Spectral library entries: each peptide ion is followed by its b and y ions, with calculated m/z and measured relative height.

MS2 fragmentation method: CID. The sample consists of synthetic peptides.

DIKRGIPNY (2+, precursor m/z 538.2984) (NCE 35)
(182.081, 40) "y1"
(229.118, 30) "b2"
(296.124, 60) "y2"
(342.214, 10) "b6^2"
(390.740, 70) "b7^2"
(393.177, 709) "y3"
(424.243, 220) "y7^2"
(447.761, 360) "b8^2"
(480.785, 819) "y8^2"
(506.261, 50) "y4"
(513.314, 30) "b4"
(570.336, 20) "b5"
(683.420, 999) "b6"
(719.383, 60) "y6"
(780.473, 50) "b7"
(847.478, 80) "y7"
(894.516, 40) "b8"

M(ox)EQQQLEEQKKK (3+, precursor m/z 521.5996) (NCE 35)
(275.208, 37) "y2"
(277.085, 111) "b2"
(330.706, 74) "y5^2"
(395.227, 74) "y6^2"
(405.144, 74) "b3"
(515.798, 999) "y8^2"
(579.828, 296) "y9^2"
(643.857, 962) "y10^2"
(644.796, 148) "b10^2"
(660.404, 74) "y5"
(661.261, 111) "b5"
(708.378, 481) "y11^2"
(789.446, 74) "y6"
(903.388, 37) "b7"

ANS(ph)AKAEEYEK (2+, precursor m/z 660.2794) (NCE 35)
(186.087, 10) "b2"
(276.155, 140) "y2"
(349.156, 20) "y5^2"
(353.086, 120) "b3"
(424.123, 80) "b4"
(439.219, 669) "y3"
(441.174, 110) "b8^2"
(448.722, 10) "y7^2"
(484.240, 190) "y8^2"
(552.218, 210) "b5"
(568.261, 969) "y4"
(587.227, 180) "b10^2"
(623.255, 130) "b6"
(624.761, 290) "y10^2"
(697.304, 350) "y5"
(752.297, 250) "b7"
(768.341, 999) "y6"
(881.340, 340) "b8"
(896.436, 539) "y7"
(967.473, 919) "y8"
(1044.403, 90) "b9"
(1134.471, 60) "y9"
(1173.446, 340) "b10"

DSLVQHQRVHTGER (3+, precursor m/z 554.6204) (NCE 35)
(175.119, 60) "y1"
(203.066, 30) "b2"
(300.148, 20) "y5^2"
(316.150, 120) "b3"
(361.183, 30) "y3"
(415.219, 70) "b4"
(427.733, 170) "y7^2"
(462.231, 100) "y4"
(482.752, 130) "b8^2"
(491.762, 450) "y8^2"
(532.286, 50) "b9^2"
(543.277, 380) "b5"
(560.292, 250) "y9^2"
(599.290, 100) "y5"
(600.815, 60) "b10^2"
(624.321, 579) "y10^2"
(651.339, 20) "b11^2"
(673.855, 999) "y11^2"
(679.850, 20) "b12^2"
(680.336, 90) "b6"
(698.358, 60) "y6"
(730.397, 320) "y12^2"
(744.371, 190) "b13^2"
(808.395, 40) "b7"
(1063.564, 10) "b9"

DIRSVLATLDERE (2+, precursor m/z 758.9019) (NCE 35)
(304.162, 50) "y2"
(433.204, 240) "y3"
(571.320, 10) "b5"
(644.846, 20) "y11^2"
(661.315, 20) "y5"
(684.404, 50) "b6"
(685.375, 50) "b12^2"
(701.388, 999) "y12^2"
(833.400, 20) "y7"
(856.489, 20) "b8"
(946.484, 20) "y8"
(969.573, 130) "b9"
(1045.552, 10) "y9"
(1084.600, 290) "b10"
(1132.584, 30) "y10"
(1213.642, 20) "b11"

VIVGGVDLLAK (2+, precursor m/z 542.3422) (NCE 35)
(213.160, 280) "b2"
(218.150, 20) "y2"
(312.228, 90) "b3"
(331.234, 10) "y3"
(369.250, 40) "b4"
(426.271, 20) "b5"
(436.266, 230) "y9^2"
(444.318, 10) "y4"
(492.808, 40) "y10^2"
(525.340, 30) "b6"
(559.345, 40) "y5"
(640.366, 10) "b7"
(658.413, 40) "y6"
(715.435, 110) "y7"
(772.456, 370) "y8"
(866.535, 30) "b9"
(871.525, 999) "y9"
(937.572, 30) "b10"

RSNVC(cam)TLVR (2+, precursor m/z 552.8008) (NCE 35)
(175.119, 370) "y1"
(244.140, 20) "b2"
(274.187, 40) "y2"
(358.183, 70) "b3"
(359.669, 30) "b6^2"
(387.271, 50) "y3"
(416.211, 30) "b7^2"
(457.252, 110) "b4"
(465.745, 10) "b8^2"
(474.750, 20) "y8^2"
(488.319, 80) "y4"
(617.282, 100) "b5"
(648.350, 150) "y5"
(718.330, 290) "b6"
(747.418, 120) "y6"
(831.414, 639) "b7"
(861.461, 240) "y7"
(930.483, 999) "b8"
(948.493, 539) "y8"